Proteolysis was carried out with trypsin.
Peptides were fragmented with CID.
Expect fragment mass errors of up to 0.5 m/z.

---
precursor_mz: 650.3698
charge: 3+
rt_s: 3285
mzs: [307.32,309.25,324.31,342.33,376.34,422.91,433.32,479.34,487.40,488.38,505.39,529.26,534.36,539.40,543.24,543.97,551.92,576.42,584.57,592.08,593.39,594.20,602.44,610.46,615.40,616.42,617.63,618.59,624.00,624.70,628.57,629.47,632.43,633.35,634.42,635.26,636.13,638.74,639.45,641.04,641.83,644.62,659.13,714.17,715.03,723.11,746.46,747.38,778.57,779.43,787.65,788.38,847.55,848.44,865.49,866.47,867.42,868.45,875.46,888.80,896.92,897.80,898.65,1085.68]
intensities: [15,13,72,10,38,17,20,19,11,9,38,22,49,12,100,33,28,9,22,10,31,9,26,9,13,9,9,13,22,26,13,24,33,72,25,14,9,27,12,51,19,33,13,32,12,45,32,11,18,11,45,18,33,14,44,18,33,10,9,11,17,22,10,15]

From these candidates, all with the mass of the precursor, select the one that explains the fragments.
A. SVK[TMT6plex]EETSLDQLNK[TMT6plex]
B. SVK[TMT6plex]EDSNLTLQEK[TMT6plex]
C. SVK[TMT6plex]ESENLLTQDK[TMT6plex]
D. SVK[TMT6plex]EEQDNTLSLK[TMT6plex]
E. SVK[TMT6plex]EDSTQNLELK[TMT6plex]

Option B, SVK[TMT6plex]EDSNLTLQEK[TMT6plex]. The b and y ion matches total 5 for A, 14 for B, 5 for C, 5 for D and 11 for E.

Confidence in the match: confident
Fragment annotation:
376.34,y1
505.39,y2
551.92,b8++
593.39,b9-H2O++
602.44,b9++
615.40,y3-H2O
633.35,y3
634.42,y3 M+1
644.62,precursor-H2O+++
659.13,b10++
723.11,b11++
746.46,y4
747.38,y4 M+1
778.57,b12-H2O++
787.65,b12++
788.38,b5
847.55,y5
848.44,y5 M+1
875.46,b6